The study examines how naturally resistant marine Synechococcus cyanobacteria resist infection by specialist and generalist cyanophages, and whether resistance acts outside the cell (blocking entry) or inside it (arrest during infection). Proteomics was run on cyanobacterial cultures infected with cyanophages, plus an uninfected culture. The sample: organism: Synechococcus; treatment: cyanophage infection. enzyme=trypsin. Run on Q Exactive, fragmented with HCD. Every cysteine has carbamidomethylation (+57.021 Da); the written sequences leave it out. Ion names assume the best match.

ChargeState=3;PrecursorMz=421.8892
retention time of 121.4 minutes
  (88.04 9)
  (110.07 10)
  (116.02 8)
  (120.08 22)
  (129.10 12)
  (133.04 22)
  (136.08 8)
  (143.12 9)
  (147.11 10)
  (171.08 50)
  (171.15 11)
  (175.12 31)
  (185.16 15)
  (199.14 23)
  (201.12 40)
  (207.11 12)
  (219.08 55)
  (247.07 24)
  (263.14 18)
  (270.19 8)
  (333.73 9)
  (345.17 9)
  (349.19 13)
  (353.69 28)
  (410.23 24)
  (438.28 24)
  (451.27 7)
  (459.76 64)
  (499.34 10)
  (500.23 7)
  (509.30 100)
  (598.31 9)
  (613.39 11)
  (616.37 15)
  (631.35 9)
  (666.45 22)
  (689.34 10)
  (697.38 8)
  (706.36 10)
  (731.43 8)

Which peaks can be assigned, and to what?
175.12: y_1 +R; 706.36: y_5; 353.69: y_5^2; 410.23: y_6^2 +L; 459.76: y_7^2 +V; 509.30: y_8^2 +V; 247.07: b_2 +DM; 689.34: y_5-NH3; 345.17: y_5-NH3^2; 88.04: a_1; 219.08: a_2; 171.15: int VV-CO; 199.14: int VV; 136.08: Y immonium

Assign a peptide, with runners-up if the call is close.
DMVVLPYRDR (confident, 99%)

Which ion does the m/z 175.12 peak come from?
m/z 175.12 = y_1; the last residue (R), charge 1+.

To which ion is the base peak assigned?
m/z 509.30 is identified as y_8^2, representing the last 8 residues (VVLPYRDR), charge 2+.

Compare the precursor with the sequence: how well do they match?
+1.3 ppm, based on a calculated m/z of 421.8887.

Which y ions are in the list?
y1, y5, y6, y7 and y8.